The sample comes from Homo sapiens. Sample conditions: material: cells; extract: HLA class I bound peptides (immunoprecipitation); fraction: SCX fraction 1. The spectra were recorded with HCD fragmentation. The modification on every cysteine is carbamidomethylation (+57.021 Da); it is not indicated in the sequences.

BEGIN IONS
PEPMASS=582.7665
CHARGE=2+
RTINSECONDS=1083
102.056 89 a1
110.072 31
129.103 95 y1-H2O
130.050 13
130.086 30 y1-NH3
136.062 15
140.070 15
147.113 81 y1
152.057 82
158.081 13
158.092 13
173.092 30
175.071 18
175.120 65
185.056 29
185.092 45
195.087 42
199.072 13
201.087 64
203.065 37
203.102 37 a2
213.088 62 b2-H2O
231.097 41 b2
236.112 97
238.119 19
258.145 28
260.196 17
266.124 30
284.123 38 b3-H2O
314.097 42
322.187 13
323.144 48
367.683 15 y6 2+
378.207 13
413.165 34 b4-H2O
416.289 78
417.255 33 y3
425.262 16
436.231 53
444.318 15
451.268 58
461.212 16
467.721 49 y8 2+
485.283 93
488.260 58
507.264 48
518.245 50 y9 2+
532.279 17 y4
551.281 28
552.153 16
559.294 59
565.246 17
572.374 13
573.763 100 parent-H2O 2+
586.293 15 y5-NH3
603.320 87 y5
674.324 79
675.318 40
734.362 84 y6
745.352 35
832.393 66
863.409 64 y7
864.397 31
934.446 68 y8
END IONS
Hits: {"ETAEMADRNK": "99%"}
Molecular formula: C45H77N15O19S; Mass error: -4.8 ppm; Intensity explained: 40%; Backbone bonds with an ion: 8 of 9; Source protein: Ras-associated and pleckstrin homology domains-containing protein 1 (RAPH1, Q70E73); Position in protein: 372-381; Precursor neutral mass: 1163.518 Da